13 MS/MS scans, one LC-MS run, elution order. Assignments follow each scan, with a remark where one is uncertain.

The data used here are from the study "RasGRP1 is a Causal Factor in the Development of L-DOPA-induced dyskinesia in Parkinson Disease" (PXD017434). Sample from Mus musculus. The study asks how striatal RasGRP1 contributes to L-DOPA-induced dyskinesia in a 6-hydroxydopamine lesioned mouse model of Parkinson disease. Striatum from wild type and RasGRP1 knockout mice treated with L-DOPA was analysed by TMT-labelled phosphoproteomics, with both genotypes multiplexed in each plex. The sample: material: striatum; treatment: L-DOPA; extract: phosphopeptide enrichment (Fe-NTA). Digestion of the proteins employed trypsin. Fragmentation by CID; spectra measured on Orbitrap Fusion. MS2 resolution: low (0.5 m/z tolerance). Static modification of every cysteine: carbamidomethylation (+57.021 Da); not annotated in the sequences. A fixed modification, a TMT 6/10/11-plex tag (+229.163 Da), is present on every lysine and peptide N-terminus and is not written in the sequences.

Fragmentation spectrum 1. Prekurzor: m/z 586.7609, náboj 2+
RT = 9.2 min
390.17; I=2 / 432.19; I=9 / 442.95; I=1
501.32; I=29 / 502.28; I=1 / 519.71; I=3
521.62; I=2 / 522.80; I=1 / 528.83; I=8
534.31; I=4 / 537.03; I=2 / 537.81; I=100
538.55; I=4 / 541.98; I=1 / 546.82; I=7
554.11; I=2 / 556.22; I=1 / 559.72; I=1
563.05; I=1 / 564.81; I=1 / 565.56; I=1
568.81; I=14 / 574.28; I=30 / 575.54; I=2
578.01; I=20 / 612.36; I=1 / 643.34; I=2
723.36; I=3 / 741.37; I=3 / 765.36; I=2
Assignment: SDS[Phospho]PSSQR
Chance of being right: 85%
Mods: phosphorylation on S3
Calculated monoisotopic mass: 1171.5073 Da
Backbone bonds with an ion: 2 of 7
Observed mass: 1171.507 Da
Fragment assignments:
390.17; I=2 = unknown / 432.19; I=9 = b2 / 442.95; I=1 = unknown
501.32; I=29 = b3-H3PO4 / 502.28; I=1 = b3-H3PO4 iso1 / 519.71; I=3 = unknown
521.62; I=2 = unknown / 522.80; I=1 = unknown / 528.83; I=8 = unknown
534.31; I=4 = unknown / 537.03; I=2 = unknown / 537.81; I=100 = prec-H3PO4++
538.55; I=4 = unknown / 541.98; I=1 = unknown / 546.82; I=7 = unknown
554.11; I=2 = unknown / 556.22; I=1 = unknown / 559.72; I=1 = unknown
563.05; I=1 = unknown / 564.81; I=1 = unknown / 565.56; I=1 = unknown
568.81; I=14 = unknown / 574.28; I=30 = y5 / 575.54; I=2 = unknown
578.01; I=20 = prec-H2O++ / 612.36; I=1 = unknown / 643.34; I=2 = y6-H3PO4
723.36; I=3 = y6-H2O / 741.37; I=3 = y6 / 765.36; I=2 = unknown

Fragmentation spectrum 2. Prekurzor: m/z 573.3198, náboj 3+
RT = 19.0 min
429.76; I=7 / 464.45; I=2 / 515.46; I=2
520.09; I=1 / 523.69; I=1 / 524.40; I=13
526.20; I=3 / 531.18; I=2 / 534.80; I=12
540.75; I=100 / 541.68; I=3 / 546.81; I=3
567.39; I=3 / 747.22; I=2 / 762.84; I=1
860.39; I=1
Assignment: RKDSTS[Phospho]EK
Chance of being right: 55%
Runners-up: RKDS[Phospho]TSEK, probability 30%; RKDST[Phospho]SEK, probability 5%
Protein: Syntaxin-18 (Stx18, Q8VDS8)
Protein's organism: Mus musculus
Observed mass: 1716.938 Da
Fragment assignments (first sequence):
429.76; I=7 = b3++ / 464.45; I=2 = unknown / 515.46; I=2 = unknown
520.09; I=1 = unknown / 523.69; I=1 = unknown / 524.40; I=13 = unknown
526.20; I=3 = unknown / 531.18; I=2 = unknown / 534.80; I=12 = unknown
540.75; I=100 = prec-H3PO4+++ / 541.68; I=3 = unknown / 546.81; I=3 = unknown
567.39; I=3 = prec-H2O+++ / 747.22; I=2 = unknown / 762.84; I=1 = unknown
860.39; I=1 = y5

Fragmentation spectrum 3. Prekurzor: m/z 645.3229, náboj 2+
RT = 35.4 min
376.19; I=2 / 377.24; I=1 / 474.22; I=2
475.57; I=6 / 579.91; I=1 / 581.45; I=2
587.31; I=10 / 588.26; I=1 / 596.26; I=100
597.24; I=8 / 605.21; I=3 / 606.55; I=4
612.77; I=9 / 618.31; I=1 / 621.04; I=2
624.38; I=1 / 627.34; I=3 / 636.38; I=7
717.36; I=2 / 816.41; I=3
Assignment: EDSSS[Phospho]VK
Chance of being right: 45%
Runners-up: EDS[Phospho]SSVK, probability 30%; EDSS[Phospho]SVK, probability 20%
Protein: Synergin gamma (Synrg, Q5SV85)
Protein's organism: Mus musculus
Observed mass: 1288.631 Da
Fragment assignments (first sequence):
376.19; I=2 = unknown / 377.24; I=1 = unknown / 474.22; I=2 = unknown
475.57; I=6 = y2 / 579.91; I=1 = unknown / 581.45; I=2 = unknown
587.31; I=10 = unknown / 588.26; I=1 = unknown / 596.26; I=100 = prec-H3PO4++
597.24; I=8 = unknown / 605.21; I=3 = unknown / 606.55; I=4 = unknown
612.77; I=9 = unknown / 618.31; I=1 = unknown / 621.04; I=2 = unknown
624.38; I=1 = unknown / 627.34; I=3 = unknown / 636.38; I=7 = prec-H2O++
717.36; I=2 = b5-H3PO4 / 816.41; I=3 = unknown

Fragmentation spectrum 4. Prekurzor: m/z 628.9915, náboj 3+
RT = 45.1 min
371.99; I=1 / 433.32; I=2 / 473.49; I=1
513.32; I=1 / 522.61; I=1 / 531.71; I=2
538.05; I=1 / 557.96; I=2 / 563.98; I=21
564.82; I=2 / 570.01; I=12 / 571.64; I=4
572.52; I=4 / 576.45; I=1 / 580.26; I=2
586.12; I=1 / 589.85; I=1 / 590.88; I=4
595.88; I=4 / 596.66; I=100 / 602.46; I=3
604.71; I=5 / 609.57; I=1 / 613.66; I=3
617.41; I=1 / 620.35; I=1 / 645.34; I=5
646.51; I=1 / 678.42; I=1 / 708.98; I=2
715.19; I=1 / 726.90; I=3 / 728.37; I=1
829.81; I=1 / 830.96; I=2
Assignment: KRS[Phospho]YS[Phospho]PDGK
Chance of being right: 45%
Runners-up: KRSY[Phospho]S[Phospho]PDGK, probability 40%; KRS[Phospho]Y[Phospho]SPDGK, probability 5%
Observed mass: 1883.953 Da
Fragment assignments (first sequence):
371.99; I=1 = unknown / 433.32; I=2 = y2 / 473.49; I=1 = unknown
513.32; I=1 = unknown / 522.61; I=1 = unknown / 531.71; I=2 = unknown
538.05; I=1 = unknown / 557.96; I=2 = unknown / 563.98; I=21 = unknown
564.82; I=2 = unknown / 570.01; I=12 = unknown / 571.64; I=4 = unknown
572.52; I=4 = unknown / 576.45; I=1 = unknown / 580.26; I=2 = unknown
586.12; I=1 = unknown / 589.85; I=1 = unknown / 590.88; I=4 = unknown
595.88; I=4 = unknown / 596.66; I=100 = prec-H3PO4+++ / 602.46; I=3 = unknown
604.71; I=5 = unknown / 609.57; I=1 = unknown / 613.66; I=3 = unknown
617.41; I=1 = unknown / 620.35; I=1 = unknown / 645.34; I=5 = y4
646.51; I=1 = y4 iso1 / 678.42; I=1 = unknown / 708.98; I=2 = unknown
715.19; I=1 = unknown / 726.90; I=3 = b7++ / 728.37; I=1 = unknown
829.81; I=1 = unknown / 830.96; I=2 = unknown

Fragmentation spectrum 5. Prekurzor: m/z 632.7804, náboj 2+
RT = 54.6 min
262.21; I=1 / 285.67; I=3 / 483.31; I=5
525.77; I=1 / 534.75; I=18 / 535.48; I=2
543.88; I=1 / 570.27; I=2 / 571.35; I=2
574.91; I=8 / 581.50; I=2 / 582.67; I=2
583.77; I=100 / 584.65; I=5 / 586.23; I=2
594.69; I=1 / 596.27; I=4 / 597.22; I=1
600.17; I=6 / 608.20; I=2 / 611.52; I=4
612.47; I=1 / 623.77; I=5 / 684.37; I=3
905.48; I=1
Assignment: ALS[Phospho]PTGS[Phospho]SR
Chance of being right: 60%
Runners-up: ALS[Phospho]PT[Phospho]GSSR, probability 25%
Protein: Protein unc-13 homolog A (Unc13a, Q4KUS2)
Protein's organism: Mus musculus
Observed mass: 1263.546 Da
Fragment assignments (first sequence):
262.21; I=1 = y2 / 285.67; I=3 = unknown / 483.31; I=5 = b3-H3PO4
525.77; I=1 = unknown / 534.75; I=18 = unknown / 535.48; I=2 = unknown
543.88; I=1 = unknown / 570.27; I=2 = unknown / 571.35; I=2 = unknown
574.91; I=8 = unknown / 581.50; I=2 = unknown / 582.67; I=2 = unknown
583.77; I=100 = prec-H3PO4++ / 584.65; I=5 = unknown / 586.23; I=2 = y6-H3PO4
594.69; I=1 = unknown / 596.27; I=4 = unknown / 597.22; I=1 = unknown
600.17; I=6 = unknown / 608.20; I=2 = unknown / 611.52; I=4 = unknown
612.47; I=1 = unknown / 623.77; I=5 = prec-H2O++ / 684.37; I=3 = y6
905.48; I=1 = b7-H3PO4

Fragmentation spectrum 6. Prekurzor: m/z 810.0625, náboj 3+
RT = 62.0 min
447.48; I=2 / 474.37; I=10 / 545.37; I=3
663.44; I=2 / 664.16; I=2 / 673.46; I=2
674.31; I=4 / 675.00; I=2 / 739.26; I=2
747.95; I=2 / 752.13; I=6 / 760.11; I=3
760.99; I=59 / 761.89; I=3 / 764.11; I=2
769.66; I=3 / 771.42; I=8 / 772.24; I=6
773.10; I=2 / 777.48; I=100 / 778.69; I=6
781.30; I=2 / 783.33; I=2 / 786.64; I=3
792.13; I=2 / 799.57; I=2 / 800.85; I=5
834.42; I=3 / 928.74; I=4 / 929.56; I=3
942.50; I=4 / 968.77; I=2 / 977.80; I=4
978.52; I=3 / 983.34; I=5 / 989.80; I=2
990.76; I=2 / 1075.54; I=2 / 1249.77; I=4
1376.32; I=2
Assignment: EDAPPEDKES[Phospho]ESEAK
Chance of being right: 98%
Mods: phosphorylation on S10
Calculated monoisotopic mass: 2427.1663 Da
Backbone bonds with an ion: 4 of 14
Protein: Phosphatidate cytidylyltransferase 2 (Cds2, Q99L43)
Protein's organism: Mus musculus
Observed mass: 2427.166 Da
Fragment assignments:
447.48; I=2 = y2 / 474.37; I=10 = b2 / 545.37; I=3 = b3
663.44; I=2 = unknown / 664.16; I=2 = unknown / 673.46; I=2 = unknown
674.31; I=4 = y8-H3PO4++ / 675.00; I=2 = unknown / 739.26; I=2 = unknown
747.95; I=2 = unknown / 752.13; I=6 = unknown / 760.11; I=3 = unknown
760.99; I=59 = unknown / 761.89; I=3 = unknown / 764.11; I=2 = unknown
769.66; I=3 = unknown / 771.42; I=8 = unknown / 772.24; I=6 = unknown
773.10; I=2 = unknown / 777.48; I=100 = prec-H3PO4+++ / 778.69; I=6 = unknown
781.30; I=2 = unknown / 783.33; I=2 = unknown / 786.64; I=3 = unknown
792.13; I=2 = unknown / 799.57; I=2 = unknown / 800.85; I=5 = unknown
834.42; I=3 = b11-H3PO4++ / 928.74; I=4 = unknown / 929.56; I=3 = unknown
942.50; I=4 = unknown / 968.77; I=2 = unknown / 977.80; I=4 = unknown
978.52; I=3 = unknown / 983.34; I=5 = b7 / 989.80; I=2 = unknown
990.76; I=2 = unknown / 1075.54; I=2 = unknown / 1249.77; I=4 = unknown
1376.32; I=2 = unknown

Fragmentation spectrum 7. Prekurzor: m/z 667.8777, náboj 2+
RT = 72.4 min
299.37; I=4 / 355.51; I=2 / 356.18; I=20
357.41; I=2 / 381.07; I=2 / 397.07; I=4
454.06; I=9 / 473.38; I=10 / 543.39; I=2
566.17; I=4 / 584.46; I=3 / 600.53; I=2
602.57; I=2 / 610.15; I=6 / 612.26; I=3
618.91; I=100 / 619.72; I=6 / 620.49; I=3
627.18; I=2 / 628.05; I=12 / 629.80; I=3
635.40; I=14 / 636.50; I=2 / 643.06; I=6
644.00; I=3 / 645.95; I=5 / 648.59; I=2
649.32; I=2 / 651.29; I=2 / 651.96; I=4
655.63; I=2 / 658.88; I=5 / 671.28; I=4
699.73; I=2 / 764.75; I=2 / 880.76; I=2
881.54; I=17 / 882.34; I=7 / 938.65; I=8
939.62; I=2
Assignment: GS[Phospho]PLPTPK
Chance of being right: 90%
Mods: phosphorylation on S2
Calculated monoisotopic mass: 1333.7412 Da
Backbone bonds with an ion: 3 of 7
Protein: Serine/threonine-protein kinase BRSK2 (Brsk2, Q69Z98)
Protein's organism: Mus musculus
Observed mass: 1333.741 Da
Fragment assignments:
299.37; I=4 = unknown / 355.51; I=2 = unknown / 356.18; I=20 = b2-H3PO4
357.41; I=2 = unknown / 381.07; I=2 = unknown / 397.07; I=4 = unknown
454.06; I=9 = b2 / 473.38; I=10 = y2 / 543.39; I=2 = unknown
566.17; I=4 = b4-H3PO4 / 584.46; I=3 = unknown / 600.53; I=2 = unknown
602.57; I=2 = unknown / 610.15; I=6 = unknown / 612.26; I=3 = unknown
618.91; I=100 = prec-H3PO4++ / 619.72; I=6 = unknown / 620.49; I=3 = unknown
627.18; I=2 = unknown / 628.05; I=12 = unknown / 629.80; I=3 = unknown
635.40; I=14 = unknown / 636.50; I=2 = unknown / 643.06; I=6 = unknown
644.00; I=3 = unknown / 645.95; I=5 = unknown / 648.59; I=2 = unknown
649.32; I=2 = unknown / 651.29; I=2 = unknown / 651.96; I=4 = unknown
655.63; I=2 = unknown / 658.88; I=5 = prec-H2O++ / 671.28; I=4 = y4
699.73; I=2 = unknown / 764.75; I=2 = unknown / 880.76; I=2 = unknown
881.54; I=17 = y6 / 882.34; I=7 = y6 iso1 / 938.65; I=8 = unknown
939.62; I=2 = unknown

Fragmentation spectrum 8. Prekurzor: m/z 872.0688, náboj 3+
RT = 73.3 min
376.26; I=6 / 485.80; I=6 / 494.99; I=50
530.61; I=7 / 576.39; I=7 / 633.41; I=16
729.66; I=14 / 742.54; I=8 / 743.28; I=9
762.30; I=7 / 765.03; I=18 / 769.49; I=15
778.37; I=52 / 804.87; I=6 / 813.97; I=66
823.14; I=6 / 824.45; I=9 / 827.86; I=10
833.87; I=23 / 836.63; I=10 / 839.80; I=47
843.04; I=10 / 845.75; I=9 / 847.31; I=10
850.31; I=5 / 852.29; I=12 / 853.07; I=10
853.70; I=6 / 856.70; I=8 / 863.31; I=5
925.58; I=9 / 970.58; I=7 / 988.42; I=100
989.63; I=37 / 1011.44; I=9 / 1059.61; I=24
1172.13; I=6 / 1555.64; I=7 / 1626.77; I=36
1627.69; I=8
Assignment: AGEAS[Phospho]AESTGAADGAAPEEGEAK
Chance of being right: 50%
Runners-up: AGEASAES[Phospho]TGAADGAAPEEGEAK, probability 25%; AGEASAEST[Phospho]GAADGAAPEEGEAK, probability 15%
Protein: Brain acid soluble protein 1 (Basp1, Q91XV3)
Protein's organism: Mus musculus
Observed mass: 2613.185 Da
Fragment assignments (first sequence):
376.26; I=6 = y1 / 485.80; I=6 = y7-H2O++ / 494.99; I=50 = y7++
530.61; I=7 = y8++ / 576.39; I=7 = y3 / 633.41; I=16 = y4
729.66; I=14 = b15-H3PO4++ / 742.54; I=8 = y14-H2O++ / 743.28; I=9 = unknown
762.30; I=7 = unknown / 765.03; I=18 = b16-H3PO4++ / 769.49; I=15 = b15-H2O++
778.37; I=52 = b15++ or b6-H2O / 804.87; I=6 = b16-H2O++ / 813.97; I=66 = b16++
823.14; I=6 = unknown / 824.45; I=9 = unknown / 827.86; I=10 = unknown
833.87; I=23 = unknown / 836.63; I=10 = y16-H2O++ / 839.80; I=47 = prec-H3PO4+++
843.04; I=10 = unknown / 845.75; I=9 = y16++ / 847.31; I=10 = unknown
850.31; I=5 = unknown / 852.29; I=12 = unknown / 853.07; I=10 = unknown
853.70; I=6 = unknown / 856.70; I=8 = unknown / 863.31; I=5 = unknown
925.58; I=9 = b7 / 970.58; I=7 = y7-H2O / 988.42; I=100 = y7
989.63; I=37 = unknown / 1011.44; I=9 = unknown / 1059.61; I=24 = y8
1172.13; I=6 = unknown / 1555.64; I=7 = b15 / 1626.77; I=36 = b16
1627.69; I=8 = b16 iso1

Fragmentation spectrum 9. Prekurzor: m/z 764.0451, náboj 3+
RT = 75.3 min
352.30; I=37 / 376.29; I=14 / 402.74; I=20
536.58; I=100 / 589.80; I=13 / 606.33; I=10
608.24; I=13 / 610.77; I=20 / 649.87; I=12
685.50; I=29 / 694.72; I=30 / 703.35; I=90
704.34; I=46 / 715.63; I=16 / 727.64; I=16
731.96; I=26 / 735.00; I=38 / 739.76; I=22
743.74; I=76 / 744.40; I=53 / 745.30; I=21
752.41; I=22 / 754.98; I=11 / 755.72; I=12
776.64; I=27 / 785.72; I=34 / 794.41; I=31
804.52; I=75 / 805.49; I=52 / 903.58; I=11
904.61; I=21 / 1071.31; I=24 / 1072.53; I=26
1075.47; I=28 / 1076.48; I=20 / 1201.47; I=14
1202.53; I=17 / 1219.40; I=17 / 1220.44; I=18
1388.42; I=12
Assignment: SSSSSSS[Phospho]GVGSPAVTPTEK
Chance of being right: 40%
Runners-up: SSSSSS[Phospho]SGVGSPAVTPTEK, probability 10%; SSS[Phospho]SSSSGVGSPAVTPTEK, probability 10%; SS[Phospho]SSSSSGVGSPAVTPTEK, probability 10%
Observed mass: 2289.113 Da
Fragment assignments (first sequence):
352.30; I=37 = y4++ / 376.29; I=14 = y1 / 402.74; I=20 = y5++
536.58; I=100 = y8++ / 589.80; I=13 = unknown / 606.33; I=10 = y3
608.24; I=13 = y10++ / 610.77; I=20 = unknown / 649.87; I=12 = unknown
685.50; I=29 = b13-H2O++ or y4-H2O / 694.72; I=30 = b13++ or b14-H3PO4++ / 703.35; I=90 = y4
704.34; I=46 = y4 iso1 / 715.63; I=16 = unknown / 727.64; I=16 = unknown
731.96; I=26 = unknown / 735.00; I=38 = b14-H2O++ / 739.76; I=22 = unknown
743.74; I=76 = b14++ / 744.40; I=53 = unknown / 745.30; I=21 = unknown
752.41; I=22 = b6 / 754.98; I=11 = unknown / 755.72; I=12 = unknown
776.64; I=27 = unknown / 785.72; I=34 = unknown / 794.41; I=31 = b15++
804.52; I=75 = y5 / 805.49; I=52 = unknown / 903.58; I=11 = y6
904.61; I=21 = unknown / 1071.31; I=24 = unknown / 1072.53; I=26 = unknown
1075.47; I=28 = b9 / 1076.48; I=20 = b9 iso1 / 1201.47; I=14 = b11-H2O
1202.53; I=17 = unknown / 1219.40; I=17 = b11 / 1220.44; I=18 = unknown
1388.42; I=12 = unknown

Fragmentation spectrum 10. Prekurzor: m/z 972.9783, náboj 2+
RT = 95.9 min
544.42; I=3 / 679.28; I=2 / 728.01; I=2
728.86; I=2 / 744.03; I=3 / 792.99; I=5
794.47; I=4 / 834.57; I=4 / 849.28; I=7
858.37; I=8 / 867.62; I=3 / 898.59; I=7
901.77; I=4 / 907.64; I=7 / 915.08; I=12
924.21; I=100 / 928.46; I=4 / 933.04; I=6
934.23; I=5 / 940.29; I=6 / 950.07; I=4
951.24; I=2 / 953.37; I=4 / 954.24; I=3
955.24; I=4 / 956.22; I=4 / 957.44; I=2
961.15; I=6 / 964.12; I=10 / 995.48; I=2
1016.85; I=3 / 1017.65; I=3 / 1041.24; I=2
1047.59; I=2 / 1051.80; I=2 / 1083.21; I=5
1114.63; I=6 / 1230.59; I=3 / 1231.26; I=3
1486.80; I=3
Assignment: MNS[Phospho]KDNVQETQI
Chance of being right: 98%
Mods: phosphorylation on S3
Calculated monoisotopic mass: 1943.9429 Da
Backbone bonds with an ion: 1 of 11
Protein: Leucine-rich repeat-containing protein 4C (Lrrc4c, Q8C031)
Protein's organism: Mus musculus
Observed mass: 1943.942 Da
Fragment assignments:
544.42; I=3 = b3-H3PO4 / 679.28; I=2 = unknown / 728.01; I=2 = unknown
728.86; I=2 = unknown / 744.03; I=3 = unknown / 792.99; I=5 = unknown
794.47; I=4 = b10-H3PO4++ / 834.57; I=4 = unknown / 849.28; I=7 = unknown
858.37; I=8 = b11-H3PO4++ / 867.62; I=3 = unknown / 898.59; I=7 = unknown
901.77; I=4 = b4-H3PO4 / 907.64; I=7 = unknown / 915.08; I=12 = unknown
924.21; I=100 = prec-H3PO4++ / 928.46; I=4 = y8-H2O / 933.04; I=6 = unknown
934.23; I=5 = unknown / 940.29; I=6 = unknown / 950.07; I=4 = unknown
951.24; I=2 = unknown / 953.37; I=4 = unknown / 954.24; I=3 = unknown
955.24; I=4 = unknown / 956.22; I=4 = unknown / 957.44; I=2 = unknown
961.15; I=6 = unknown / 964.12; I=10 = prec-H2O++ / 995.48; I=2 = unknown
1016.85; I=3 = unknown / 1017.65; I=3 = unknown / 1041.24; I=2 = unknown
1047.59; I=2 = unknown / 1051.80; I=2 = unknown / 1083.21; I=5 = unknown
1114.63; I=6 = b5 / 1230.59; I=3 = unknown / 1231.26; I=3 = unknown
1486.80; I=3 = unknown

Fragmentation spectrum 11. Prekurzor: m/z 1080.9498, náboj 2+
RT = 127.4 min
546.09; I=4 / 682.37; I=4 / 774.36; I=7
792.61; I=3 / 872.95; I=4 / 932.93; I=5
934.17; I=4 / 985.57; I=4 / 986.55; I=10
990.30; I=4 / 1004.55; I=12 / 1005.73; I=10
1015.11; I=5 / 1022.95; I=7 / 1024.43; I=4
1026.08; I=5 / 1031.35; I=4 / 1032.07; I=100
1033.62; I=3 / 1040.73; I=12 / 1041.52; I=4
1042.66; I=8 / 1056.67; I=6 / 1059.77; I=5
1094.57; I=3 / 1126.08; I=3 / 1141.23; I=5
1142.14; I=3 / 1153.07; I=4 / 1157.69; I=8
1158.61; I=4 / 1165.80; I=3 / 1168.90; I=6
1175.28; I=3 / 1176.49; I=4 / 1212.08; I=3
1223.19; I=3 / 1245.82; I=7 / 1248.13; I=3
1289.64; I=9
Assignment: SCS[Phospho]LDLGDTGGCYGYAR
Chance of being right: 55%
Runners-up: S[Phospho]CSLDLGDTGGCYGYAR, probability 35%
Protein: Leucine-rich repeat and fibronectin type-III domain-containing protein 4 (Lrfn4, Q80XU8)
Protein's organism: Mus musculus
Observed mass: 2159.885 Da
Fragment assignments (first sequence):
546.09; I=4 = unknown / 682.37; I=4 = unknown / 774.36; I=7 = b5-H3PO4
792.61; I=3 = unknown / 872.95; I=4 = unknown / 932.93; I=5 = unknown
934.17; I=4 = unknown / 985.57; I=4 = b6 / 986.55; I=10 = y9-H2O
990.30; I=4 = unknown / 1004.55; I=12 = y9 / 1005.73; I=10 = unknown
1015.11; I=5 = unknown / 1022.95; I=7 = unknown / 1024.43; I=4 = unknown
1026.08; I=5 = unknown / 1031.35; I=4 = unknown / 1032.07; I=100 = prec-H3PO4++
1033.62; I=3 = unknown / 1040.73; I=12 = unknown / 1041.52; I=4 = unknown
1042.66; I=8 = b7 / 1056.67; I=6 = unknown / 1059.77; I=5 = unknown
1094.57; I=3 = unknown / 1126.08; I=3 = unknown / 1141.23; I=5 = unknown
1142.14; I=3 = unknown / 1153.07; I=4 = unknown / 1157.69; I=8 = b8
1158.61; I=4 = unknown / 1165.80; I=3 = unknown / 1168.90; I=6 = unknown
1175.28; I=3 = unknown / 1176.49; I=4 = unknown / 1212.08; I=3 = unknown
1223.19; I=3 = unknown / 1245.82; I=7 = unknown / 1248.13; I=3 = unknown
1289.64; I=9 = y12

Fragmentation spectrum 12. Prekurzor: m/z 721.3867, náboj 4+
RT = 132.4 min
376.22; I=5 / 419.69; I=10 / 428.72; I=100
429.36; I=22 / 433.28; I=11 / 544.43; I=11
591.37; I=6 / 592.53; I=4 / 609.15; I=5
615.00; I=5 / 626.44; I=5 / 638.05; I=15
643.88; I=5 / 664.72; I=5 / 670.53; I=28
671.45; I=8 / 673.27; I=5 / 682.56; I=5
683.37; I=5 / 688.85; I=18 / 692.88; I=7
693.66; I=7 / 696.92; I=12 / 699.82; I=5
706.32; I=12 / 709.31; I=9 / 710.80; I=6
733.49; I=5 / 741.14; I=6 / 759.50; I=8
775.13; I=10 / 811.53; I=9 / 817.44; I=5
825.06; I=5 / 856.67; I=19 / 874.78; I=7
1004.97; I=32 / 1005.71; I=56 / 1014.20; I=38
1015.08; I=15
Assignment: LSS[Phospho]QLSEEKWNSVPPASAGK
Chance of being right: 25%
Runners-up: LS[Phospho]SQLSEEKWNSVPPASAGK, probability 25%; LSSQLSEEKWNS[Phospho]VPPASAGK, probability 20%; LSSQLS[Phospho]EEKWNSVPPASAGK, probability 15%
Protein: Protein LYRIC (Mtdh, Q80WJ7)
Protein's organism: Mus musculus
Observed mass: 2881.518 Da
Fragment assignments (first sequence):
376.22; I=5 = y1 / 419.69; I=10 = unknown / 428.72; I=100 = y7++
429.36; I=22 = unknown / 433.28; I=11 = y2 / 544.43; I=11 = unknown
591.37; I=6 = y4 / 592.53; I=4 = unknown / 609.15; I=5 = unknown
615.00; I=5 = unknown / 626.44; I=5 = unknown / 638.05; I=15 = unknown
643.88; I=5 = unknown / 664.72; I=5 = unknown / 670.53; I=28 = unknown
671.45; I=8 = unknown / 673.27; I=5 = unknown / 682.56; I=5 = unknown
683.37; I=5 = unknown / 688.85; I=18 = unknown / 692.88; I=7 = unknown
693.66; I=7 = unknown / 696.92; I=12 = prec-H3PO4++++ / 699.82; I=5 = unknown
706.32; I=12 = unknown / 709.31; I=9 = unknown / 710.80; I=6 = unknown
733.49; I=5 = unknown / 741.14; I=6 = unknown / 759.50; I=8 = y6
775.13; I=10 = unknown / 811.53; I=9 = unknown / 817.44; I=5 = unknown
825.06; I=5 = unknown / 856.67; I=19 = y7 / 874.78; I=7 = unknown
1004.97; I=32 = b13-H2O++ / 1005.71; I=56 = unknown / 1014.20; I=38 = b13++
1015.08; I=15 = unknown

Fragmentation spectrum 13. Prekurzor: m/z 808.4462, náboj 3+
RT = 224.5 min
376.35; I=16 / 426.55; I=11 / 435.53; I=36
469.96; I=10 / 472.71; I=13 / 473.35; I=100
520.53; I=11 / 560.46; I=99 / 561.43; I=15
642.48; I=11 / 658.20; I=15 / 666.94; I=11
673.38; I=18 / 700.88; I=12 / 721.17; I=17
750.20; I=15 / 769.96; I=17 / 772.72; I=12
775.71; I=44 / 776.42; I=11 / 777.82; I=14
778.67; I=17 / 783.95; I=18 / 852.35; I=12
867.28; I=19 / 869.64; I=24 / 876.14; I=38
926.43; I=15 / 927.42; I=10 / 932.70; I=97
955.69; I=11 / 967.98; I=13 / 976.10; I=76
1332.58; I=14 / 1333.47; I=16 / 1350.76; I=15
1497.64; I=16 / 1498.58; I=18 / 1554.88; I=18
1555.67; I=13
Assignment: LPSISDLDS[Phospho]IFGPVLSPK
Chance of being right: 50%
Runners-up: LPSIS[Phospho]DLDSIFGPVLSPK, probability 25%; LPS[Phospho]ISDLDSIFGPVLSPK, probability 20%
Protein: SH3-containing GRB2-like protein 3-interacting protein 1 (Sgip1, Q8VD37)
Protein's organism: Mus musculus
Observed mass: 2422.317 Da
Fragment assignments (first sequence):
376.35; I=16 = y1 / 426.55; I=11 = unknown / 435.53; I=36 = y6++
469.96; I=10 = unknown / 472.71; I=13 = unknown / 473.35; I=100 = y2
520.53; I=11 = unknown / 560.46; I=99 = y3 / 561.43; I=15 = y3 iso1
642.48; I=11 = unknown / 658.20; I=15 = unknown / 666.94; I=11 = b10-H2O++
673.38; I=18 = y4 / 700.88; I=12 = b11-H3PO4++ / 721.17; I=17 = unknown
750.20; I=15 = unknown / 769.96; I=17 = unknown / 772.72; I=12 = y5
775.71; I=44 = prec-H3PO4+++ / 776.42; I=11 = unknown / 777.82; I=14 = b12++ or b13-H3PO4++
778.67; I=17 = unknown / 783.95; I=18 = unknown / 852.35; I=12 = unknown
867.28; I=19 = b14-H2O++ / 869.64; I=24 = y6 / 876.14; I=38 = b14++
926.43; I=15 = unknown / 927.42; I=10 = unknown / 932.70; I=97 = b15++
955.69; I=11 = b7 / 967.98; I=13 = unknown / 976.10; I=76 = b16++
1332.58; I=14 = unknown / 1333.47; I=16 = unknown / 1350.76; I=15 = b10
1497.64; I=16 = unknown / 1498.58; I=18 = unknown / 1554.88; I=18 = b12
1555.67; I=13 = unknown